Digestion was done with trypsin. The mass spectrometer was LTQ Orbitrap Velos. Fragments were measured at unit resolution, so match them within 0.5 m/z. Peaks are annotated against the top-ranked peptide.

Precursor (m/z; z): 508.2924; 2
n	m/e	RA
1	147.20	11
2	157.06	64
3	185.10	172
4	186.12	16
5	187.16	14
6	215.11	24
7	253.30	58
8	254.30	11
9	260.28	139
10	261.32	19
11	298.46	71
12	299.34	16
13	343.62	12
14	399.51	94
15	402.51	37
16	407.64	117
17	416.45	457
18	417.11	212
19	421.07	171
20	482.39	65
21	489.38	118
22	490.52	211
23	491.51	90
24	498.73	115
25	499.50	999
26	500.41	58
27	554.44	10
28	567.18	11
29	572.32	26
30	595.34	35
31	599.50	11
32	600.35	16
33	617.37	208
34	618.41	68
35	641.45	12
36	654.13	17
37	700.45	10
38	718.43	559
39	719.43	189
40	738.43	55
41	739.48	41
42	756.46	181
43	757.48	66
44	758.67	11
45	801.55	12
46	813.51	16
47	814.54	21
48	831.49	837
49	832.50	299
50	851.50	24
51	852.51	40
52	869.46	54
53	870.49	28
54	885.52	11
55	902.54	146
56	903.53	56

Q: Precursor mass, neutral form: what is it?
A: In daltons, 1014.570, from (m/z − 1.00728) × 2.

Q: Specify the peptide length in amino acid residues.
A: It contains 9 residues.

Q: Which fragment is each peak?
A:
y1 +K	147.20
y2 +I	260.28
y4 +ND	489.38
y5 +Q	617.37
y6 +T	718.43
y7 +L	831.49
y7²⁺	416.45
y8 +A	902.54
b2 +IA	185.10
b3 +L	298.46
b6 +TQN	641.45
b7 +D	756.46
b8 +I	869.46
y7-NH3	814.54
b7-H2O	738.43
b8-H2O	851.50
b8-NH3	852.51
a2	157.06
parent-H2O²⁺	499.50
y5 isotope	618.41
y6 isotope	719.43
b7 isotope	757.48
y7 isotope	832.50
b8 isotope	870.49
y8 isotope	903.53

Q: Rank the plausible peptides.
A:
1. IALTQNDIK - confident

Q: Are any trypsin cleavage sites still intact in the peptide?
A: No missed cleavages.

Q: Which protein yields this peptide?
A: NAD(P)H-quinone oxidoreductase chain 5 (ndhF, Q55429), residues 308 to 316.

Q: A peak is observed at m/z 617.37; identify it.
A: The ion y5 gives the peak at m/z 617.37; it corresponds to the last 5 residues (QNDIK), charge 1+.